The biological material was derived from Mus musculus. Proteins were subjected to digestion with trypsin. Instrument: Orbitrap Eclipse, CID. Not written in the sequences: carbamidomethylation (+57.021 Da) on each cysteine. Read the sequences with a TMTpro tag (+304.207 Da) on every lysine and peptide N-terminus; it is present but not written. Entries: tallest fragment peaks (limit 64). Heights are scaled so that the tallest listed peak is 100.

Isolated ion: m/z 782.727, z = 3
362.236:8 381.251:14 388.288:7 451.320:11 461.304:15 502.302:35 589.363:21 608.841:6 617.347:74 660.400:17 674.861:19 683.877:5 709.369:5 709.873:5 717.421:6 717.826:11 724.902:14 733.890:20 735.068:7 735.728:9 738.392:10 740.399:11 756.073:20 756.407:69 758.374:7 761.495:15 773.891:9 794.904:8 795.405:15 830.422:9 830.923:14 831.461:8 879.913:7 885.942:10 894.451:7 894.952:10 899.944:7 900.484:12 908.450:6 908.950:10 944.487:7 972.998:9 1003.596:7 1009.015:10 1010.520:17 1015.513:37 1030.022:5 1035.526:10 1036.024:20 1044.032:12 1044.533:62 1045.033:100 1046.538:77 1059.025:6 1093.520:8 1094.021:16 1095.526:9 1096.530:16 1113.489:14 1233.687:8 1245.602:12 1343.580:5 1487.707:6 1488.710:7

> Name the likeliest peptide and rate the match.
GVQAGNS[Phospho]DTEGGQPGRK (prob. 99%)

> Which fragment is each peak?
362.236 → b1
381.251 → y4++
451.320 → y1
461.304 → b2
502.302 → y7++
589.363 → b3
617.347 → y9++
660.400 → b4
674.861 → y10++
709.369 → y11-H3PO4++
709.873 → y11-H3PO4++ isotope
717.421 → b5
761.495 → y4
794.904 → y13-H3PO4++
795.405 → y13-H3PO4++ isotope
830.422 → y14-H3PO4++
830.923 → y14-H3PO4++ isotope
831.461 → b6
894.451 → y15-H3PO4++
894.952 → y15-H3PO4++ isotope
900.484 → b7-H3PO4
1003.596 → y7
1015.513 → b8-H3PO4
1113.489 → b8
1233.687 → y9
1245.602 → b10-H3PO4
1343.580 → b10
1487.707 → b13-H3PO4
1488.710 → b13-H3PO4 isotope

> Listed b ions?
b1, b2, b3, b4, b5, b6, b8 and b10.

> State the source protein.
Apoptotic chromatin condensation inducer in the nucleus (Acin1, Q9JIX8), residues 832 to 848.

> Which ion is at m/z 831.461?
mz=831.461; ion=b6; description=the first 6 residues (GVQAGN), charge 1+